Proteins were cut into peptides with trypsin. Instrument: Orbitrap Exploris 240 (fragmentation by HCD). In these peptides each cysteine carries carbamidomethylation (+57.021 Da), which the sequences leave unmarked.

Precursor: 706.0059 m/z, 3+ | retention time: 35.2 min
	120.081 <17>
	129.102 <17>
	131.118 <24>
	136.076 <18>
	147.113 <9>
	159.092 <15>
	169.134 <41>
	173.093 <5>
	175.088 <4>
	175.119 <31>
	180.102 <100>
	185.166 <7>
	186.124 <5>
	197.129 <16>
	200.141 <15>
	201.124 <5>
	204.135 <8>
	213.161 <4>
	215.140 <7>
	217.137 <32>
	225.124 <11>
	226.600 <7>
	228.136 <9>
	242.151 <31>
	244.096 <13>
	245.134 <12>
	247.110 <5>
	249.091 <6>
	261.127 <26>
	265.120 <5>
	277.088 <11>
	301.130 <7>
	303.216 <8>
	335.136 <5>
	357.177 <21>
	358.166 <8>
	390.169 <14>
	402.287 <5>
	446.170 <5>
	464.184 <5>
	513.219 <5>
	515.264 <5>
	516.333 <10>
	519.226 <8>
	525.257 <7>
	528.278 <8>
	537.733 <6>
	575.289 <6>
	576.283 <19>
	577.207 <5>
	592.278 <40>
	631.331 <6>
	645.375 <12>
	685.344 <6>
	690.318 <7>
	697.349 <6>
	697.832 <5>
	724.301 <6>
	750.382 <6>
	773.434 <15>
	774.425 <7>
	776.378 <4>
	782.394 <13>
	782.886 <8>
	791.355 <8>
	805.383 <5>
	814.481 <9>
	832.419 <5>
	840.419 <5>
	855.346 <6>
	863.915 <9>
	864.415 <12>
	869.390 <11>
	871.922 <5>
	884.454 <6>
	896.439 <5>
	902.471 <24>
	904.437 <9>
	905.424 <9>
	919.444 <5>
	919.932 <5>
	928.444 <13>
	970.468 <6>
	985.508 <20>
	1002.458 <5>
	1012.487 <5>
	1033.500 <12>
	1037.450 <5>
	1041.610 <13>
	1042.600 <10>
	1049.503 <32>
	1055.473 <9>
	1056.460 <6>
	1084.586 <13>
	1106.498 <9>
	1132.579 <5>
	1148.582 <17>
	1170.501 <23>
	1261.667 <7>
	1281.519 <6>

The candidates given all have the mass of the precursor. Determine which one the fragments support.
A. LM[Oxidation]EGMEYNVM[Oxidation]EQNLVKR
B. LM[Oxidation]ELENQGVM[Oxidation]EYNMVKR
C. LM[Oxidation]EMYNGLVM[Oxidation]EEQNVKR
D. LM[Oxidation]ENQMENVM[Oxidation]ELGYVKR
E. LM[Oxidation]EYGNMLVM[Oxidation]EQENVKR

E. The b and y ions that match come to 7 for A, 7 for B, 16 for C, 7 for D and 19 for E.

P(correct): 99%
Annotated peaks: 1049.503 (y8), 175.119 (y1), 261.127 (b2), 902.471 (y7), 985.508 (y8-CH4SO), 576.283 (y14 3+), 136.076 (immonium Y), 1148.582 (y9), 197.129 (b2-CH4SO), 773.434 (y6), 390.169 (b3), 1084.586 (y9-CH4SO), 928.444 (y15 2+), 782.394 (y13 2+), 864.415 (y14 2+ isotope), 645.375 (y5), 516.333 (y4), 863.915 (y14 2+), 303.216 (y2), 525.257 (y8 2+), 1261.667 (y10), 724.301 (b6), 855.346 (b7), 884.454 (y7-H2O), 631.331 (y10 2+), 896.439 (y15-CH4SO 2+), 919.932 (y15-NH3 2+), 402.287 (y3), 919.444 (y15-H2O 2+), 464.184 (int. EYGN), 335.136 (int. YGN)